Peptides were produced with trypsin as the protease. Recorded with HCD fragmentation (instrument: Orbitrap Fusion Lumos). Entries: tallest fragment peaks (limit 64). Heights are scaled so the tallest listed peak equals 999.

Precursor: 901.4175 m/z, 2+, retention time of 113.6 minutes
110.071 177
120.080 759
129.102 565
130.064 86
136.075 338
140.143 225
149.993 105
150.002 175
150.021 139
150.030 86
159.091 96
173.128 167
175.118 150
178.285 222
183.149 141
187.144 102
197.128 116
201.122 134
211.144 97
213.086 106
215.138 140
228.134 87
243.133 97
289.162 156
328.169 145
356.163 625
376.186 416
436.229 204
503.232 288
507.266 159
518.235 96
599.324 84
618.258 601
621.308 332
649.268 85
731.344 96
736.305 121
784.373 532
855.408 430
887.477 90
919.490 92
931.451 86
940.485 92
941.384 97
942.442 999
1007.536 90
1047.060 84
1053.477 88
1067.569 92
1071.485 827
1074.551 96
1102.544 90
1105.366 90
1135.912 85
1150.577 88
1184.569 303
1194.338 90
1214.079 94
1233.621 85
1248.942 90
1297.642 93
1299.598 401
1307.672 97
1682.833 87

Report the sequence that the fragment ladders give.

The neutral mass of the precursor (m/z 901.4175, 2+) is 1800.820 Da.

y fragments, read from the C-terminus, starting with one water and one proton (19.018):
y1 175.118: +156.100 = R
y2 289.162: +114.044 = N
y3 436.229: +147.067 = F
y4 507.266: +71.037 = A
y5 621.308: +114.042 = N
y6 784.373: +163.065 = Y
y7 855.408: +71.035 = A
y8 942.442: +87.034 = S
y9 1071.485: +129.043 = E
y10 1184.569: +113.084 = L/I
y11 1299.598: +115.029 = D
Subtract the last y ion from the whole peptide (MH+): 502.23 = a gap that this step does not resolve

Start at 1.007 (a proton) and follow the b series from the N-terminus:
b? 356.163: +355.156 = a gap that this step does not resolve
b? 503.232: +147.069 = F
b? 618.258: +115.026 = D
b? 731.344: +113.086 = L/I

So far the sequence reads {355.156}FDLESAYNAFNR, with masses in place of the unread parts. L is written for L/I.

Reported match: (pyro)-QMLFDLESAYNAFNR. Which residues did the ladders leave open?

(pyro)-QML weighs 355.157, for the gap of 355.156.
Total: 1800.814 Da calculated, 1800.820 Da from the precursor.

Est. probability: 99%
Peak labels: y1 175.118 | y2 289.162 | y3 436.229 | y4 507.266 | y5 621.308 | y6 784.373 | y7 855.408 | y8 942.442 | y9 1071.485 | y10 1184.569 | y11 1299.598 | b3 356.163 | b4 503.232 | b5 618.258 | b6 731.344 | y9-H2O 1053.477 | a3 328.169 | LE-CO internal 215.138 | LE internal 243.133 | LFD internal 376.186 | immonium F 120.080 | immonium Y 136.075